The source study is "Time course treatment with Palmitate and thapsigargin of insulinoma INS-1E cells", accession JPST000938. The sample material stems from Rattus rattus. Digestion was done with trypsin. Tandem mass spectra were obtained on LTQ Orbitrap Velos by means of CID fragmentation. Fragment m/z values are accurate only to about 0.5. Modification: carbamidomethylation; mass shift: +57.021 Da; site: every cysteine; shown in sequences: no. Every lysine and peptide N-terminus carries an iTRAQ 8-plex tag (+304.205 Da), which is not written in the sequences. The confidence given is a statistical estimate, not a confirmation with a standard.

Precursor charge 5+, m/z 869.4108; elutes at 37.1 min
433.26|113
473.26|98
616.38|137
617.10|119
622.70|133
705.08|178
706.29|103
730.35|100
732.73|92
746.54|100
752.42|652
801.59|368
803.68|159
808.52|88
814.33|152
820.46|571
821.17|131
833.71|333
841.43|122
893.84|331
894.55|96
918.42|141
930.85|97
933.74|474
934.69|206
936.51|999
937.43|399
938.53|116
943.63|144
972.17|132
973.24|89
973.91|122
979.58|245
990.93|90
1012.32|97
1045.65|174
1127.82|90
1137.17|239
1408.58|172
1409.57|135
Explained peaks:
433.26 → b1
473.26 → b2-NH3
616.38 → b4-H2O or y8^2
705.08 → b11^2
752.42 → y18^3
803.68 → y12^2
808.52 → b6
820.46 → y20^3
833.71 → b13^2
893.84 → y22^3
918.42 → b7-H2O
933.74 → y14^2
936.51 → b7
937.43 → b7 iso1
943.63 → b15^2
972.17 → b16^2
990.93 → y15^2
1012.32 → y25^3
1045.65 → b17^2
1127.82 → y18^2
1408.58 → b11
1409.57 → b11 iso1
Likeliest peptide: QGSGSSQPM(ox)EVQEGYGFGTDDPYSSAEPHVSGM(ox)KR [probable, 90%]
Modified residues: oxidation on M9 and oxidation on M33
Precursor mass error: +4.0 ppm
Cleavages seen: 12 of 34
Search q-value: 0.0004
Measured neutral mass: 4342.018 Da
Order not shown by the fragments: G2-S6, P8-E10, Q12-E13, G14-Y15, G18-D20, P22-Y23, S24-R35